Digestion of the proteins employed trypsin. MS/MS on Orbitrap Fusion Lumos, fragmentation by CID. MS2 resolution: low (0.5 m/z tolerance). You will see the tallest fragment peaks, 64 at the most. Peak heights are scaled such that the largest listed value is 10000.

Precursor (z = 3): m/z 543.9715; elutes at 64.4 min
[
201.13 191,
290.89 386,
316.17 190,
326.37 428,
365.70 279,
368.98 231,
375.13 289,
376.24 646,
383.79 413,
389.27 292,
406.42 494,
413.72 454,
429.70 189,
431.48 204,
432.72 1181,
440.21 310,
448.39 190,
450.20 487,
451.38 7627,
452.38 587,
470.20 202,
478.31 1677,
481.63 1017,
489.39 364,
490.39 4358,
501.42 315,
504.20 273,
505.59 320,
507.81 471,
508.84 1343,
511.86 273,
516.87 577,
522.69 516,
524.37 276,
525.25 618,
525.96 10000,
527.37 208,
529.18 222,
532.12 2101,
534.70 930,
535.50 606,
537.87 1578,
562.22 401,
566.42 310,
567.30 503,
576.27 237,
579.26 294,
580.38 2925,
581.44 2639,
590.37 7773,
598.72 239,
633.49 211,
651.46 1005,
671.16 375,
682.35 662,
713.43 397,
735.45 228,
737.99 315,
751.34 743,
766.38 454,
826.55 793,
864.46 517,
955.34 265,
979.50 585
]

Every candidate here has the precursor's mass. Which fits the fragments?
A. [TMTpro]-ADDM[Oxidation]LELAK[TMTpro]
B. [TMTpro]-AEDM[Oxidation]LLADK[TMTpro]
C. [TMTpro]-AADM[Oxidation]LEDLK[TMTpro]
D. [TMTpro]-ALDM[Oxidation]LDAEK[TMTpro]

[TMTpro]-ALDM[Oxidation]LDAEK[TMTpro], candidate D. b and y ion matches: 3 for A, 5 for B, 4 for C and 13 for D.

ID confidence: 99%
Marked peaks:
525.96,b7(2+)
590.37,b8(2+)
451.38,y1
490.39,b6(2+)
580.38,y2
537.87,prec-H2O(3+)
432.72,b5(2+)
481.63,b6-H2O(2+) or b6-NH3(2+)
651.46,y3
751.34,b4
452.38,y1 M+1
979.50,b6
864.46,b5
766.38,y4
383.79,y4(2+)
489.39,b2
440.21,y5(2+)